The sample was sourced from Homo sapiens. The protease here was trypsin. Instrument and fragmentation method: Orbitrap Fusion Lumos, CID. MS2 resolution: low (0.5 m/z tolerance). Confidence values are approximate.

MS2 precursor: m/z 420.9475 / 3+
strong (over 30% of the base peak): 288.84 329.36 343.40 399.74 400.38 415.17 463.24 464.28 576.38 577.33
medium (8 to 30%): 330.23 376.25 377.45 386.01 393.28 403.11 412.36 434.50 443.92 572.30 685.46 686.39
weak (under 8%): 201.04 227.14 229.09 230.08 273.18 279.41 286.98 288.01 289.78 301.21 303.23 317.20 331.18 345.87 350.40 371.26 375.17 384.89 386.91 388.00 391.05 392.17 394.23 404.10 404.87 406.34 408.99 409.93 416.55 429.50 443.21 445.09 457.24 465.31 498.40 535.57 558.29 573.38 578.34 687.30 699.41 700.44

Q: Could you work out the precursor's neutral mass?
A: The value is 1259.821 Da, the product of (m/z − 1.00728) and 3.

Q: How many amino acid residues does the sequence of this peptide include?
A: The peptide has 7 residues.

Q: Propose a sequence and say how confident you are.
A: VK(+229.16)DILSK(+229.16)
Assignment confidence: 90%
Other candidates: none in contention

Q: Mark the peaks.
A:
mz,ion
463.24,y2
399.74,b5^2
343.40,b4^2
576.38,y3
415.17,precursor-H2O^3
288.84,y3^2
464.28,y2 iso1
403.11,y5^2
376.25,y1
572.30,b3
685.46,b4
434.50,b6-H2O^2
573.38,b3 iso1
457.24,b2

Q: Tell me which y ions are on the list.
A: y1, y2, y3 and y5.

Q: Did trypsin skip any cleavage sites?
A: 1, on the C-terminal side of K2.